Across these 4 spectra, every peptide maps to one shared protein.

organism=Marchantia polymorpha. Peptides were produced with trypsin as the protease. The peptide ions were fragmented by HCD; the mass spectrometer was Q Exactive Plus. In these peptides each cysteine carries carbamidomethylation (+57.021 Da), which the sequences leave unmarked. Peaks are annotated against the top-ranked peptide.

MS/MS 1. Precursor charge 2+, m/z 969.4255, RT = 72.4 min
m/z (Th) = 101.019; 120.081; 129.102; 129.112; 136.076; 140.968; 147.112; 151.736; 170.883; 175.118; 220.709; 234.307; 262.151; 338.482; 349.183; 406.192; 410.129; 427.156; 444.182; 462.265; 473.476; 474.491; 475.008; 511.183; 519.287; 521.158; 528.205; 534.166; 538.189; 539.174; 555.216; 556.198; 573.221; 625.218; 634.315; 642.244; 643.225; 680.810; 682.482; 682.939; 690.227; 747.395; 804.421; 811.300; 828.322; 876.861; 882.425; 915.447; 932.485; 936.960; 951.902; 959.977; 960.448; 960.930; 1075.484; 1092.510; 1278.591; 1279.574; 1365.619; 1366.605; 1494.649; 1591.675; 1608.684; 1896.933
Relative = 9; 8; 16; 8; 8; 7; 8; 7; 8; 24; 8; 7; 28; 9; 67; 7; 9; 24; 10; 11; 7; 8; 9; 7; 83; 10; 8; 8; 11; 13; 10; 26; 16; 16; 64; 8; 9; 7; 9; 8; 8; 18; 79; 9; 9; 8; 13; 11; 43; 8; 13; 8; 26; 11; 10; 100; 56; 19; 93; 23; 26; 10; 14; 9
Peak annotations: y_1 = 175.118, y_2 = 262.151, y_3 = 349.183, y_4 = 462.265, y_5 = 519.287, y_6 = 634.315, y_7 = 747.395, y_8 = 804.421, y_9 = 932.485, y_10 = 1092.510, y_11 = 1278.591, y_12 = 1365.619, y_13 = 1494.649, y_14 = 1608.684, b_5 = 444.182, b_6 = 573.221, y_9-NH3 = 915.447, y_10-NH3 = 1075.484, y_14-NH3 = 1591.675, b_5-NH3 = 427.156, b_6-H2O = 555.216, b_6-NH3 = 556.198, b_7-H2O = 642.244, b_7-NH3 = 643.225, b_8-H2O = 828.322, R immonium = 129.112
Suggested sequence: AGSNNESWCQGLDGLSSR (0.99)

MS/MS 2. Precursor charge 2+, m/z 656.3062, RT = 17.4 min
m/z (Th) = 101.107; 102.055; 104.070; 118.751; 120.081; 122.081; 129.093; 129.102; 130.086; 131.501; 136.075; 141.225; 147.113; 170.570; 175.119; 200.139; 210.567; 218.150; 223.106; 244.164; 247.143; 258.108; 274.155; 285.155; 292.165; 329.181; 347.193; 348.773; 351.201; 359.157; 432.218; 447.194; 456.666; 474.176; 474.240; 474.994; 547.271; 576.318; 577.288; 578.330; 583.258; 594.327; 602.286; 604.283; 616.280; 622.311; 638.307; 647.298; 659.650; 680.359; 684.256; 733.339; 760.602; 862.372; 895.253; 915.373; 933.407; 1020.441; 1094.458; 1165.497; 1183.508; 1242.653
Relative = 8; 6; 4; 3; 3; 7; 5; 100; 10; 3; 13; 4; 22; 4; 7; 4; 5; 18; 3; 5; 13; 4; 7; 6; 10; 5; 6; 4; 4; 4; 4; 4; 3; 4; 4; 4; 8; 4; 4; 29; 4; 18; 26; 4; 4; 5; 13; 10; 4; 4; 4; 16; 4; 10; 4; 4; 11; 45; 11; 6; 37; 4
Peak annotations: y_1 = 147.113, y_2 = 218.150, y_3 = 347.193, y_5 = 547.271, y_7 = 733.339, y_8 = 862.372, y_9 = 933.407, y_10 = 1020.441, y_11 = 1183.508, b_2 = 292.165, b_10 = 1094.458, b_11 = 1165.497, b_11^2+ = 583.258, y_1-H2O = 129.102, y_1-NH3 = 130.086, y_2-H2O = 200.139, y_3-H2O = 329.181, b_2-H2O = 274.155, b_4-H2O = 432.218, a_1 = 101.107, a_3 = 351.201, parent-H2O^2+ = 647.298, int(AEG) = 258.108, E immonium = 102.055, Y immonium = 136.075
Suggested sequence: KYSAEGEAEEAK (0.99)

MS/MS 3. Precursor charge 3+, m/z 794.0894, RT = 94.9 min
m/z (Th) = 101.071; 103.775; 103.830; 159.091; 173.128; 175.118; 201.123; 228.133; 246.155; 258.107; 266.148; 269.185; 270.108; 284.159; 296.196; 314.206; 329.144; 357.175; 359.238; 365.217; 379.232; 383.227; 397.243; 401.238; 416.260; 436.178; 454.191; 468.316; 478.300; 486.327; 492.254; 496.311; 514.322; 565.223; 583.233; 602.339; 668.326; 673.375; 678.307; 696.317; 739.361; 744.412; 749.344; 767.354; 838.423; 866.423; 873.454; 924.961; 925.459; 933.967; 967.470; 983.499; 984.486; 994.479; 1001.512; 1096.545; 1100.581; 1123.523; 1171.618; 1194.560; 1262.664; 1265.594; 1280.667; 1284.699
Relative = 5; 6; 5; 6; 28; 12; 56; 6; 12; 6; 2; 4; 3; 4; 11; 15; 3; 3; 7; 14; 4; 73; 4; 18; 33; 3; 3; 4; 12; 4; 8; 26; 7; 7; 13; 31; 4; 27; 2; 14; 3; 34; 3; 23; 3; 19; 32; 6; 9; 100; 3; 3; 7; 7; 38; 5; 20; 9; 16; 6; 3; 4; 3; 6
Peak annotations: y_1 = 175.118, y_2 = 246.155, y_3 = 359.238, y_4 = 416.260, y_5 = 602.339, y_6 = 673.375, y_7 = 744.412, y_8 = 873.454, y_9 = 1001.512, y_10 = 1100.581, y_11 = 1171.618, y_12 = 1284.699, y_18^2+ = 933.967, b_2 = 201.123, b_3 = 314.206, b_4 = 401.238, b_5 = 514.322, b_11 = 1096.545, b_13 = 1280.667, y_9-H2O = 983.499, y_9-NH3 = 984.486, y_9-H2O^2+ = 492.254, y_18-H2O^2+ = 924.961, y_18-NH3^2+ = 925.459, b_3-H2O = 296.196, b_4-H2O = 383.227, b_5-H2O = 496.311, b_13-H2O = 1262.664, a_2 = 173.128, a_5 = 486.327, int(VQ) = 228.133, int(QE) = 258.107, int(PN[Deamidated]G) = 270.108, int(QEA) = 329.144, int(VQE) = 357.175, int(PN[Deamidated]GPS) = 454.191, int(PN[Deamidated]GPSE) = 583.233, Q immonium = 101.071, W immonium = 159.091
Suggested sequence: TVISIPN[Deamidated]GPSELAVQEAAWGLAR (0.95)

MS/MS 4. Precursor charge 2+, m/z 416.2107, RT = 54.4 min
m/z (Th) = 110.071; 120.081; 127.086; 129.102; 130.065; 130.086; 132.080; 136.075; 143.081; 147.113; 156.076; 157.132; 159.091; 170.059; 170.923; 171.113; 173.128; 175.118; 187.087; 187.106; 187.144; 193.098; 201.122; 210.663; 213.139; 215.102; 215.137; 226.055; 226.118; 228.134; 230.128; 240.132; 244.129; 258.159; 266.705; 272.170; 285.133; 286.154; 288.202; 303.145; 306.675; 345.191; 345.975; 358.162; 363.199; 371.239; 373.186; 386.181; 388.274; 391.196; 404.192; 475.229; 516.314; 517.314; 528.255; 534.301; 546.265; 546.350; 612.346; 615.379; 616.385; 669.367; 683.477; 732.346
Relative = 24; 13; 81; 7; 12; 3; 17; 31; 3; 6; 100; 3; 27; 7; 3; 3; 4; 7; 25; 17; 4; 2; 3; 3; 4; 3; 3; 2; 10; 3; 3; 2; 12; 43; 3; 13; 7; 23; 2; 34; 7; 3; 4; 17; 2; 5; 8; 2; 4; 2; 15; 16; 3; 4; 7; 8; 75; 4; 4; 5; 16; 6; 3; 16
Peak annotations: y_1 = 156.076, y_2 = 303.145, y_3 = 404.192, y_4 = 475.229, y_5 = 546.265, y_6 = 732.346, b_2 = 286.154, y_2-H2O = 285.133, y_3-H2O = 386.181, y_5-H2O = 528.255, a_2 = 258.159, int(AA) = 143.081, int(AAT-H2O) = 226.118, int(AAT) = 244.129, int(AATF) = 391.196, H immonium = 110.071, F immonium = 120.081, W immonium = 159.091
Suggested sequence: VWAATFH (0.99)

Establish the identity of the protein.
Fructose-bisphosphate aldolase (AXG93_4542s1060, A0A176W271).

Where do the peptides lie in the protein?
AGSNNESWCQGLDGLSSR (155-172), TVISIPNGPSELAVQEAAWGLAR (188-210), VWAATFH (246-252), KYSAEGEAEEAK (377-388).

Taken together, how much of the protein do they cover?
15% of the protein: 60 of 398 residues.